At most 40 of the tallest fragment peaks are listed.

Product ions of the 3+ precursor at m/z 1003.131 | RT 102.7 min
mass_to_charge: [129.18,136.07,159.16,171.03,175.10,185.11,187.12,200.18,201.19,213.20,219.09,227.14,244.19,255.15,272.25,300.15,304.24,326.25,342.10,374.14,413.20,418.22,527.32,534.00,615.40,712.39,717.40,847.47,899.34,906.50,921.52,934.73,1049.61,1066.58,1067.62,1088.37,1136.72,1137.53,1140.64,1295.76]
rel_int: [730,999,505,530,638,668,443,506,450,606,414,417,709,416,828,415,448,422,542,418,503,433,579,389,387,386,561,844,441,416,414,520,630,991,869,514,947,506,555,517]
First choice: WLADNEPENADATAAVC[Carbamidomethyl]LPHDWLGWR
Assignment confidence: fairly confident, 90%
Modified residues: carbamidomethylation on C17; Chemical formula: C134H191N37O41S; Calculated monoisotopic mass: 3006.3719 Da; Bond coverage: 7 of 25; Organism: Mycolicibacterium smegmatis
Fragment assignments: imm W 159.16, y1 175.10, a2 272.25, b2 300.15, y3 418.22, y8^2 534.00, y5 717.40, y16^2 934.73, y8 1066.58, b20^2 1088.37, b23^2 1295.76

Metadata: In terms of species, the sample is from Mycolicibacterium smegmatis. Conditions of this sample: material: whole cells; medium: Middlebrook 7H9; time: mid-exponential phase (OD600 0.8); genotype: wild type. The enzyme used for digestion was trypsin. Measurements were performed with Orbitrap Fusion as the instrument. Expect fragment mass errors of up to 0.5 m/z.